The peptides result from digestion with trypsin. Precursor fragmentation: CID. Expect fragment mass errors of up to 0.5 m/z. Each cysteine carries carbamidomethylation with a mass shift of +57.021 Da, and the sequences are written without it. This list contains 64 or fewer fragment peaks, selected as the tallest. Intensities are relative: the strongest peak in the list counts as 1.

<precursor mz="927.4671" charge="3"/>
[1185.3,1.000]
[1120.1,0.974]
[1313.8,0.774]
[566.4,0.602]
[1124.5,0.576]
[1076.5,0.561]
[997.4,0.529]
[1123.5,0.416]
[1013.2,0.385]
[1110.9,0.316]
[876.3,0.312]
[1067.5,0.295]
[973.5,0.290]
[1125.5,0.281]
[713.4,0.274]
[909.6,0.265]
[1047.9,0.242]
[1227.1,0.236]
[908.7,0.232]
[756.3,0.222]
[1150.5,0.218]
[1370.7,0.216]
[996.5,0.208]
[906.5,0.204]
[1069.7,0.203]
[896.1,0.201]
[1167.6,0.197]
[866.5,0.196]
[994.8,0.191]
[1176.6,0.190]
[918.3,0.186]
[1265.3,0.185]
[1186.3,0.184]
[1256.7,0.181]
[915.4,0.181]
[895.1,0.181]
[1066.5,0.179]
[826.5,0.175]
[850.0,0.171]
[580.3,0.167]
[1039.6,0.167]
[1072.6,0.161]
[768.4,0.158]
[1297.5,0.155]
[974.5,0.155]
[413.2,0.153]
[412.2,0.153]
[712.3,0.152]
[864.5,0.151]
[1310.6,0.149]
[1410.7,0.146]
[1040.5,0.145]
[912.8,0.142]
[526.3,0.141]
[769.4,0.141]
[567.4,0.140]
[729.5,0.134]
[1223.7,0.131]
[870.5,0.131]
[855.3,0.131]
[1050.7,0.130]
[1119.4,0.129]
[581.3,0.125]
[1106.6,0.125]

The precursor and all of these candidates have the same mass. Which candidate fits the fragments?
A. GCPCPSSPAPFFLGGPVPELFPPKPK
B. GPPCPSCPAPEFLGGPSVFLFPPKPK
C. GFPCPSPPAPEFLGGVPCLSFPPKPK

Final answer: B, GPPCPSCPAPEFLGGPSVFLFPPKPK. Number of matched b and y ions: 3 for A, 17 for B and 2 for C.

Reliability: 99%
Fragment assignments:
b4 412.2
y5 566.4
y5 iso1 567.4
y6 713.4
b7 756.3
y7 826.5
y24+++ 876.3
y25+++ 908.7
y8 973.5
y8 iso1 974.5
y19++ 1013.2
y9 1072.6
b11 1150.5
y22++ 1185.3
y11 1256.7
y23++ 1265.3
b12 1297.5
y12 or y24++ 1313.8
y13 1370.7
b13 1410.7